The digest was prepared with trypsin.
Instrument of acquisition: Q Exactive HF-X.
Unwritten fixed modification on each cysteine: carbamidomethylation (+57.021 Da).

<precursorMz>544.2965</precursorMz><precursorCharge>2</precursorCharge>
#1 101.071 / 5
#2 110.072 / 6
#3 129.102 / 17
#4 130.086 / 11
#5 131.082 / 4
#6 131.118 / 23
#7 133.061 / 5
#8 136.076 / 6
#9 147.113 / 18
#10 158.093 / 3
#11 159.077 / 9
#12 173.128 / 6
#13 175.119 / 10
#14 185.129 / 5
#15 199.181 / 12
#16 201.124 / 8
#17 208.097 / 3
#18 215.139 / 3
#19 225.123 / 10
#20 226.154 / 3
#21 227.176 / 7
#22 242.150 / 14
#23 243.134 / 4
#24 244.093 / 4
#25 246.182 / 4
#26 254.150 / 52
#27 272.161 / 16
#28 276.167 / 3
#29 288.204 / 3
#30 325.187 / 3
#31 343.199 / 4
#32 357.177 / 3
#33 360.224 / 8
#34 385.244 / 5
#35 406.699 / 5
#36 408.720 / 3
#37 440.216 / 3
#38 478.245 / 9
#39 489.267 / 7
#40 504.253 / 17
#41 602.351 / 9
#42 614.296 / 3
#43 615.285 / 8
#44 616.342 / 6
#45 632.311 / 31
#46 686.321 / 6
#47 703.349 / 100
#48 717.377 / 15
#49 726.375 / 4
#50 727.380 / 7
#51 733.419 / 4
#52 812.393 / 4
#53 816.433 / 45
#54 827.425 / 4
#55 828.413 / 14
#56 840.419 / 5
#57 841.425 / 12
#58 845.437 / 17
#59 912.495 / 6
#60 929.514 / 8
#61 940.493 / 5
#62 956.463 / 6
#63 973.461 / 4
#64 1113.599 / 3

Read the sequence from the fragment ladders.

For precursor m/z 544.2965 and charge 2+: neutral mass 1086.578 Da.

Series: y; read from: C-terminus; start: water plus a proton (19.018):
y1 175.119: +156.101 = R
y2 276.167: +101.048 = T
y4 504.253: +228.086 = a gap (could be M + P, or N + N, in either order)
y5 632.311: +128.058 = Q
y6 703.349: +71.038 = A
y7 816.433: +113.084 = L/I
y8 929.514: +113.081 = L/I
MH+ - last y ion: 158.07 = a gap (could be A + S, or G + T, in either order)

We read the b series from the N-terminus, starting from a proton (1.007):
b2 159.077: +158.070 = a gap (could be A + S, or G + T, in either order)
b3 272.161: +113.084 = L/I
b4 385.244: +113.083 = L/I

Reading, N- to C-terminus: [gap 158.070]LLAQ[gap 228.086]TR (unresolved stretches are given as masses). L is written for L/I.

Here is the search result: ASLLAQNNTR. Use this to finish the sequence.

158.070: AS, 158.069 by calculation
228.086: NN, 228.086 by calculation
Its calculated mass is 1086.578 Da, and the precursor gives 1086.578.

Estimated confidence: very high, 99%
Annotated peaks: 101.071 imm(Q), 131.082 a2, 158.093 y1-NH3, 159.077 b2, 173.128 internal-SL-CO, 175.119 y1, 185.129 internal-LA, 199.181 internal-LL-CO, 201.124 internal-SL, 227.176 internal-LL, 254.150 b3-H2O, 272.161 b3, 276.167 y2, 385.244 b4, 408.720 y7 2+, 504.253 y4, 614.296 y5-H2O, 615.285 y5-NH3, 632.311 y5, 686.321 y6-NH3, 703.349 y6, 816.433 y7, 912.495 y8-NH3, 929.514 y8